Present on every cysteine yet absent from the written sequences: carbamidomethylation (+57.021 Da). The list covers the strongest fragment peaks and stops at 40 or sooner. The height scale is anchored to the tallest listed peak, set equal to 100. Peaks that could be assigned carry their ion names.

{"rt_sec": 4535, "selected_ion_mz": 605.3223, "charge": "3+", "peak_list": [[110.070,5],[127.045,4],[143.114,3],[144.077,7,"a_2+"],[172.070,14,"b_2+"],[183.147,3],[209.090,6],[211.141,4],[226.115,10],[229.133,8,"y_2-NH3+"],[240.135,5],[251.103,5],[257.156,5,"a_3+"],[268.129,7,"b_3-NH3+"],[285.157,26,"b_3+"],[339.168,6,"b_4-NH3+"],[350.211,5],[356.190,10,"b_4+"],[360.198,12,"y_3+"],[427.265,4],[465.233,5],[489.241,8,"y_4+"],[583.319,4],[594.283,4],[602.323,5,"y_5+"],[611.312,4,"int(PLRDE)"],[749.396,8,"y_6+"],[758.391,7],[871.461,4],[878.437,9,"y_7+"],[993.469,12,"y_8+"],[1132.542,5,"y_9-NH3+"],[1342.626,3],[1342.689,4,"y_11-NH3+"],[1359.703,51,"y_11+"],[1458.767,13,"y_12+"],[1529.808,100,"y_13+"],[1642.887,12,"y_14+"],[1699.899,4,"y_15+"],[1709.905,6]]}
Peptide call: NGIAVPLRDEFLENAR [99%]
Formula: C79H128N24O25
Error: -1.7 ppm
Matched intensity: 79%
Neutral mass: 1812.945 Da

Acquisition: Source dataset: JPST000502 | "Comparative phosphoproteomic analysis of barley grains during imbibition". The study asks how after-ripening, which reduces grain dormancy, changes phosphosignaling in barley embryos during water imbibition. Freshly harvested and after-ripened half-grains were imbibed for 0, 1, 3 and 10 h, and the phosphoproteomes of the dissected embryos were compared. Sample conditions: organism: Hordeum vulgare; strain: Golden Promise; material: embryo; extract: phosphopeptide enrichment (HAMMOC, titania). Proteins were proteolysed with trypsin. Instrument for these spectra: TripleTOF 5600.